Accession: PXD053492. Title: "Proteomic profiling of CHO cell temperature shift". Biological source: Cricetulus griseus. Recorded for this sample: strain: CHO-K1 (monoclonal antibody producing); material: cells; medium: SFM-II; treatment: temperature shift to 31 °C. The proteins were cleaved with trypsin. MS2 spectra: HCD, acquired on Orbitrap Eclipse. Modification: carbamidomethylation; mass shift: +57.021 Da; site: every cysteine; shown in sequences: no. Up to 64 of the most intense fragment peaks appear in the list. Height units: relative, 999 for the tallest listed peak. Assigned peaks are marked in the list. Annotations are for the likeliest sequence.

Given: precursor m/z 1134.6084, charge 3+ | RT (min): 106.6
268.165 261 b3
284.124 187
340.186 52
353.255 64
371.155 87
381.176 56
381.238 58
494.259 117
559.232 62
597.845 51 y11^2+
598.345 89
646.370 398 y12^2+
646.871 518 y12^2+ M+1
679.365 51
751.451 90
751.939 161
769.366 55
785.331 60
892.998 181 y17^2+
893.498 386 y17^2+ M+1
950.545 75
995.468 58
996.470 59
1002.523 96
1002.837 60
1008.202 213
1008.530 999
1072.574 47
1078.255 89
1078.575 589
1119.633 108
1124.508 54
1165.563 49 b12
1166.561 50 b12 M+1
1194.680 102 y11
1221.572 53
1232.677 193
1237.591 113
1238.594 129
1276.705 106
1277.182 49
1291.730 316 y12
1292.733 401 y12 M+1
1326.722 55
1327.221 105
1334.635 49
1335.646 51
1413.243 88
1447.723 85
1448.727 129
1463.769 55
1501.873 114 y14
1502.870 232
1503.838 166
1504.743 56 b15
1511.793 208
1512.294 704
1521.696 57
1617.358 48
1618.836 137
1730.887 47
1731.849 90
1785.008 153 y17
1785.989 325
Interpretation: GIPLPTGDTSPEPELLPGEPLPPPKEVINGNVK [0.60] / other [0.40]